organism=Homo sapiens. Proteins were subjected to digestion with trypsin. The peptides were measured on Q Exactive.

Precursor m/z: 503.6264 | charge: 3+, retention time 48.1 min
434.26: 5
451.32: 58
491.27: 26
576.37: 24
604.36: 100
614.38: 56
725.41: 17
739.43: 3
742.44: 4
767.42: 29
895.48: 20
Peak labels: y1 = 451.32, y2 = 614.38, y3 = 742.44, b1 = 434.26, b2 = 491.27, b3 = 604.36, b4 = 767.42, b5 = 895.48, y3-17 = 725.41, a3 = 576.37, a4 = 739.43
Peptide call: [TMTpro]-EGLYQYK[TMTpro] (prob. 0.99)
PTMs: a TMTpro tag on the N-terminus and a TMTpro tag on K7 | Molecular formula: C58[13C]14H111N11[15N]4O19 | Error: +2.8 ppm | Intensity explained: 100% | Bond coverage: 6 of 6 | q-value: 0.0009 | Protein's organism: Homo sapiens | Precursor neutral mass: 1507.857 Da | Residues whose order the peaks leave open: none